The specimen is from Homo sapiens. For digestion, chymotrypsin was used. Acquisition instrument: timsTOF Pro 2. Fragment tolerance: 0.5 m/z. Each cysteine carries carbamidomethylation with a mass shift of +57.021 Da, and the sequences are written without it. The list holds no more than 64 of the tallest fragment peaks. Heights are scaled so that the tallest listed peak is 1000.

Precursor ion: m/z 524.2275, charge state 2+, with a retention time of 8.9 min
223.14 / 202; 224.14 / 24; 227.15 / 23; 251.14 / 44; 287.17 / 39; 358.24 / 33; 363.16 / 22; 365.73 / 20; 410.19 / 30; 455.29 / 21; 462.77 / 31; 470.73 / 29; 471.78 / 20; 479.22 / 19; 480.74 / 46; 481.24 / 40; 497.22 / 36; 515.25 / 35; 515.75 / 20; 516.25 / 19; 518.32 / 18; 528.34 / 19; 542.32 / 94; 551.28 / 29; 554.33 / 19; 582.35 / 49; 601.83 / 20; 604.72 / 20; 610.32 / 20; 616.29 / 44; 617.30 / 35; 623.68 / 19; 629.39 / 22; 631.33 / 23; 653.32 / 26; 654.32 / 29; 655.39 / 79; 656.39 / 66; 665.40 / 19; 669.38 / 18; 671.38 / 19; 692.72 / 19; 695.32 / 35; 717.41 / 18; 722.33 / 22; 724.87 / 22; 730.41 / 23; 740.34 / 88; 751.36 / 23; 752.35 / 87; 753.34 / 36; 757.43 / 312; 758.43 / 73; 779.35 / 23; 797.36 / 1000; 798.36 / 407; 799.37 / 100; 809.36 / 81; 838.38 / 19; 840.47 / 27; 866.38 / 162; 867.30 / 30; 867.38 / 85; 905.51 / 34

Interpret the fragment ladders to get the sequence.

The neutral mass calculated from the precursor m/z 524.2275 and charge 2+ is 1046.440 Da.

y series from the C-terminal end, starting value H2O + H+ (19.018):
y 410.19: +391.17 = unidentified residues
y 497.22: +87.03 = S
y 653.32: +156.10 = R
y 740.34: +87.02 = S
y 797.36: +57.02 = G
Step from the final y ion to the whole peptide (MH+): 250.09 = possibly H + L/I, or S + Y (order not shown)

b series | from N-terminus | start H+ (1.007):
b2 251.14: +250.13 = possibly H + L/I, or S + Y (order not shown)
b 551.28: +300.14 = possibly H + Y, or N + W (order not shown)
b 695.32: +144.04 = possibly G + S (order not shown)
b 752.35: +57.03 = G
b 809.36: +57.01 = G
b 866.38: +57.02 = G
Beyond the last b ion, up to the whole peptide (MH+, less water): 163.06 = Y

From b 695.32, y 410.19 and the neutral mass: 57.06 = G

Partial sequence: {250.13}GSRSGGGGY.

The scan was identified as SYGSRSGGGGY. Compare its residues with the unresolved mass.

250.13 Da is SY, whose residues add up to 250.095.
Whole peptide: calculated 1046.442 Da, measured 1046.440.

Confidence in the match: 0.99
Explained peaks: {"a_2": 223.14, "b_2": 251.14, "y_5": 410.19, "y_10++": 480.74, "y_6": 497.22, "prec-H2O++": 515.25, "b_5": 551.28, "a_6": 610.32, "y_7": 653.32, "b_7": 695.32, "y_8-H2O": 722.33, "y_8": 740.34, "b_8": 752.35, "b_8 isotope": 753.34, "y_9-H2O": 779.35, "y_9": 797.36, "y_9 isotope": 798.36, "b_9": 809.36, "b_10": 866.38, "b_10 isotope": 867.30}